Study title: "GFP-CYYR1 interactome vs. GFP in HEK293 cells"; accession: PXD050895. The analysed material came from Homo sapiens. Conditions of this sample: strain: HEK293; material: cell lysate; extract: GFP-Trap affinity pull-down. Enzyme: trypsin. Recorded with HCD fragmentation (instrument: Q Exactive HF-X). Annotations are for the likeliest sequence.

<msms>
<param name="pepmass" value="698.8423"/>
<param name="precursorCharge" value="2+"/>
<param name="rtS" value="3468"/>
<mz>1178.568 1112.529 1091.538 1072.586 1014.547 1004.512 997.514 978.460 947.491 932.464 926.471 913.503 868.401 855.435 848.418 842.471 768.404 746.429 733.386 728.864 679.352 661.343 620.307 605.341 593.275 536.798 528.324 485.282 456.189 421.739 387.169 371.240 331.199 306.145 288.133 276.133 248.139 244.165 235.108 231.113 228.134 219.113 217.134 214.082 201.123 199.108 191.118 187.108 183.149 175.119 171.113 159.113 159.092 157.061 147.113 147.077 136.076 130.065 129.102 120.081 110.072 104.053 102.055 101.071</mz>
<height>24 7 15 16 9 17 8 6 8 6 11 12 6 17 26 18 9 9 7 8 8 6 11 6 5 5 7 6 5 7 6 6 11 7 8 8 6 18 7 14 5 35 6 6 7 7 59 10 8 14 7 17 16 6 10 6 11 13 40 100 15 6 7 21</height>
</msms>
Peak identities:
147.113 → y1 +K
244.165 → y2 +P
331.199 → y3 +S
620.307 → y6 +SMA
733.386 → y7 +L
848.418 → y8 +D
947.491 → y9 +V
1004.512 → y10 +G
1091.538 → y11 +S
1178.568 → y12 +S
219.113 → b2 +AF
306.145 → b3 +S
129.102 → y1-H2O
288.133 → b3-H2O
191.118 → a2
201.123 → internal LS
235.108 → internal FS
387.169 → internal MASP
104.053 → Imm-M
120.081 → Imm-F
Peptide: AFSSGVDLSMASPK
P(correct): 99%
Mods: none
Calculated mass: 1395.6704 Da
Precursor mass error: -0.3 ppm
Backbone bonds with an ion: 10 of 13
From protein: E3 ubiquitin-protein ligase RNF135 (RNF135, Q8IUD6)
Residues: 173-186
Measured neutral mass: 1395.670 Da